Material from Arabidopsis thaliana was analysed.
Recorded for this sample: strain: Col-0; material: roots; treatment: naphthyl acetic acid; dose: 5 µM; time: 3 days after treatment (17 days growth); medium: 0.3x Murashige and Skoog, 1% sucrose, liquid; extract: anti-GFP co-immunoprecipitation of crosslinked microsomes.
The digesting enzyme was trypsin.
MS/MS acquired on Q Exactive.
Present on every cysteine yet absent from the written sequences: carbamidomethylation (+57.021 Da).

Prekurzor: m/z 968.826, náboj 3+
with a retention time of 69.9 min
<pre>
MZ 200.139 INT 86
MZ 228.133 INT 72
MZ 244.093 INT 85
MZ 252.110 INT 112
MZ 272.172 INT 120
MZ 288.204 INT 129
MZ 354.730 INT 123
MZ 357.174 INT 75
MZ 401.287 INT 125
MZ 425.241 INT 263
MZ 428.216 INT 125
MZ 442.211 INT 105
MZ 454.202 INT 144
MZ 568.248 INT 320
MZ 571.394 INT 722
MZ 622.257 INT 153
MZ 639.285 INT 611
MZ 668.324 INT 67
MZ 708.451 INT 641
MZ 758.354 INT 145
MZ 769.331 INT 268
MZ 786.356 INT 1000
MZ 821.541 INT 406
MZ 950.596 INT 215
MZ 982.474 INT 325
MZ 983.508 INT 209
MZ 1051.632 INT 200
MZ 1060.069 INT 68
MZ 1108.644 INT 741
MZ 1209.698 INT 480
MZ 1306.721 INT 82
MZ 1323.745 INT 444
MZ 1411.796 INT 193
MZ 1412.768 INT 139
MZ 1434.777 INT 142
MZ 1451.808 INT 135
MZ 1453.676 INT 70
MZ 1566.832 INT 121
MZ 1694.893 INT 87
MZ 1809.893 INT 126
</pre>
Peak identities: {"244.09": "int DQ", "252.11": "int HN", "288.20": "y2", "354.73": "y6²⁺", "401.29": "y3", "425.24": "int PVLD", "442.21": "b8²⁺", "454.20": "b4", "568.25": "b5", "571.39": "y5", "622.26": "b6-NH3", "639.29": "b6", "708.45": "y6", "769.33": "b7-NH3", "786.36": "b7", "821.54": "y7", "950.60": "y8", "982.47": "b9", "1051.63": "y9", "1060.07": "y20²⁺", "1108.64": "y10", "1209.70": "y11", "1306.72": "y12-NH3", "1323.75": "y12", "1434.78": "y13-NH3", "1451.81": "y13", "1453.68": "b14", "1566.83": "y14", "1694.89": "y16", "1809.89": "y17"}
Peptide: NTTHNAFPVLDGADQNTGTELHGLILR (99%)
Mods: none
Theoretical neutral mass: 2903.4526 Da
Bond coverage: 20 of 26
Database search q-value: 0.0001
Order not shown by the fragments: N1-H4, G12-A13, G23-L24, L26-R27